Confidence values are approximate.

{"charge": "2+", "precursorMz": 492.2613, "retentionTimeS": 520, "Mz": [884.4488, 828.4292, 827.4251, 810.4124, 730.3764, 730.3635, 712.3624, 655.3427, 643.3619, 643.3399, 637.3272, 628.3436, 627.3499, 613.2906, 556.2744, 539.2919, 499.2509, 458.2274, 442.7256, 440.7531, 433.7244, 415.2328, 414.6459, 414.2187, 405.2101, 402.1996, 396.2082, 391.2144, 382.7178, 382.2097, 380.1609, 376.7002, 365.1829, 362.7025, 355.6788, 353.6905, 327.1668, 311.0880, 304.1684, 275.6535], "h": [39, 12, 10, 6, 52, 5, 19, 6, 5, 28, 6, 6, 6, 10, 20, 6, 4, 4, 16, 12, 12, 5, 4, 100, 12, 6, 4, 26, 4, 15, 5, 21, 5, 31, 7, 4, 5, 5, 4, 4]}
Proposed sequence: VGPSGKEGPVG [99%]
Mods: none; Calculated monoisotopic mass: 982.5084 Da; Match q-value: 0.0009; Taxon: Mus musculus; Measured neutral mass: 982.508 Da; Residues the ladder does not order: G5-K6, V10-G11
Assignments: 396.21 is b9-H2O++ | 402.20 is SGKE internal | 405.21 is b9++ | 414.22 is y9++ | 433.72 is y10-H2O++ | 442.73 is y10++ | 458.23 is y5 | 499.25 is PSGKE internal | 556.27 is PSGKEG internal | 627.35 is a7 | 637.33 is b7-H2O | 643.34 is y7 | 655.34 is b7 | 712.36 is b8 | 730.38 is y8 | 810.41 is y9-NH3 | 827.43 is y9 | 884.45 is y10

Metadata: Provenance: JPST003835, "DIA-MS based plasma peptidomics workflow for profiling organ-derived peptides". Material from Mus musculus was analysed. Sample details: material: plasma; extract: endogenous peptide extract. Measurement was carried out with no protease digestion. Analysis was carried out on timsTOF HT.